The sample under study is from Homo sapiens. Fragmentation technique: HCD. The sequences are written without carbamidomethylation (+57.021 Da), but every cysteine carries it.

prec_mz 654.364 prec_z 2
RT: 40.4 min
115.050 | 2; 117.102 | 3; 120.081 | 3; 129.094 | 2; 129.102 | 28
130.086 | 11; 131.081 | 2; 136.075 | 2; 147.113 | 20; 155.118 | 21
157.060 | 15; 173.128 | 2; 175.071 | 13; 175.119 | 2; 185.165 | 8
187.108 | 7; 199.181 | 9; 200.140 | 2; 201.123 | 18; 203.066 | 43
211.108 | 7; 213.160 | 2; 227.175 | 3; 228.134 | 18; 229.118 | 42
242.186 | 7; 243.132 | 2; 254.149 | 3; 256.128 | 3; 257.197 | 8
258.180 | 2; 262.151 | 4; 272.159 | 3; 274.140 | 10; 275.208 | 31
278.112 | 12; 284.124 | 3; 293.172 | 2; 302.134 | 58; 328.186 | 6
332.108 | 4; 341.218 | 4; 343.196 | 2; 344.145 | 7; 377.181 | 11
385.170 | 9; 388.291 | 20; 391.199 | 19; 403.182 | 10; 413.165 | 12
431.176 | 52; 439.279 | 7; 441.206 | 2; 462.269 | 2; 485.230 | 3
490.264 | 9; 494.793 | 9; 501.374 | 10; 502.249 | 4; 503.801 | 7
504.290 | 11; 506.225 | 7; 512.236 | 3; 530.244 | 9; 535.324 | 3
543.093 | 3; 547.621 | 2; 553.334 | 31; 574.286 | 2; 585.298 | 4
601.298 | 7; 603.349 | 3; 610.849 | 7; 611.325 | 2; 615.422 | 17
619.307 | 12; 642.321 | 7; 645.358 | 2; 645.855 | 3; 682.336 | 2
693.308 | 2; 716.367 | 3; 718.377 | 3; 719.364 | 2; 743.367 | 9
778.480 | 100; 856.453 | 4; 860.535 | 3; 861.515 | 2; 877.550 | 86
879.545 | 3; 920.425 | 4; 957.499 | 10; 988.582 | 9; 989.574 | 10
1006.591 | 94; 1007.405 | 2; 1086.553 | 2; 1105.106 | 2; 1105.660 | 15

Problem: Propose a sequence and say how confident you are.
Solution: SDVEVYNIIKK (high)

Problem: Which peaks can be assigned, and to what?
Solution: 129.102 [y1-18], 130.086 [y1-17], 136.075 [immonium Y], 147.113 [y1], 175.071 [a2], 199.181 [int(II-28)], 200.140 [int(NI-28)], 201.123 [int(VE-28)], 203.066 [b2], 211.108 [int(VE-18)], 227.175 [int(II)], 228.134 [int(NI)], 229.118 [int(VE)], 242.186 [int(IK)], 257.197 [y2-18], 258.180 [y2-17], 274.140 [a3], 275.208 [y2], 278.112 [int(YN)], 284.124 [b3-18], 302.134 [b3], 328.186 [int(VEV)], 341.218 [int(NII)], 344.145 [int(DVE)], 377.181 [int(VYN)], 388.291 [y3], 391.199 [int(YNI)], 403.182 [a4], 413.165 [b4-18], 431.176 [b4], 439.279 [y7^2+], 490.264 [int(VYNI)], 494.793 [y8-18^2+], 501.374 [y4], 502.249 [a5], 503.801 [y8^2+], 506.225 [int(EVYN)], 512.236 [b5-18], 530.244 [b5], 553.334 [y9^2+], 610.849 [y10^2+], 615.422 [y5], 645.358 [precursor-18^2+], 645.855 [precursor-17^2+], 693.308 [b6], 778.480 [y6], 877.550 [y7], 988.582 [y8-18], 1006.591 [y8], 1105.660 [y9]

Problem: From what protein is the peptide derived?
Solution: Serine hydroxymethyltransferase, cytosolic (SHMT1, P34896), residues 29 to 39.

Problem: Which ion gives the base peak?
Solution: Peak m/z 778.480 -> y6: the last 6 residues (YNIIKK), charge 1+.

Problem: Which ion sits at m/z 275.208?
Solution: The peak at m/z 275.208 is the ion y2, which here means the last 2 residues (KK), charge 1+.

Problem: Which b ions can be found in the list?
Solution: b2, b3, b4, b5 and b6.